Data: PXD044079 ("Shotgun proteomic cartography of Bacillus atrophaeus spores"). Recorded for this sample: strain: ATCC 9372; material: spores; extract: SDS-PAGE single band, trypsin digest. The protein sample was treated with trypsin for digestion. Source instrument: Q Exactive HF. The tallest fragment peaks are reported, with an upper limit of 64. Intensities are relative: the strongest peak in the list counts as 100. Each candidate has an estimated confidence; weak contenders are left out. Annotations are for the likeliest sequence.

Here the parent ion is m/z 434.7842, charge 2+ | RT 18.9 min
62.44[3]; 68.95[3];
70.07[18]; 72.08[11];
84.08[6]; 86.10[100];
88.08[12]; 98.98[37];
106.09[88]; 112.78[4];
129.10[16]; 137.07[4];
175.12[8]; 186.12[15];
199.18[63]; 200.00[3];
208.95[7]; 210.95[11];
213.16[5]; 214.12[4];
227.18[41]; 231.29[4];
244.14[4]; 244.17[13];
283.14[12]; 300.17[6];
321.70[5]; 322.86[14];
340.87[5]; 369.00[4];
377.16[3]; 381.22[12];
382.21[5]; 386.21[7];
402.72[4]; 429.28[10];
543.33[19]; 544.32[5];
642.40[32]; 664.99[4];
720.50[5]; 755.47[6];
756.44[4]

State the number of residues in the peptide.
Residues: 8.

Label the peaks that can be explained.
m/z 244.17: y2
m/z 429.28: y4
m/z 543.33: y5
m/z 642.40: y6
m/z 321.70: y6(2+)
m/z 227.18: b2
m/z 129.10: y1-H2O
m/z 199.18: a2
m/z 186.12: internal-GK
m/z 213.16: internal-LV
m/z 214.12: internal-VN
m/z 300.17: internal-NGK
m/z 70.07: immonium P
m/z 72.08: immonium V
m/z 84.08: immonium K-NH3
m/z 86.10: immonium L/I

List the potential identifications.
ILVNGKPK
Confidence: 99%

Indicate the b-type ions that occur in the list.
b2.

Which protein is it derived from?
Large ribosomal subunit protein bL28 (rpmB, A0ABM5LWD5), residues 38 to 45.

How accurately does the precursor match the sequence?
Theoretical m/z = 434.7844, thus error = -0.4 ppm.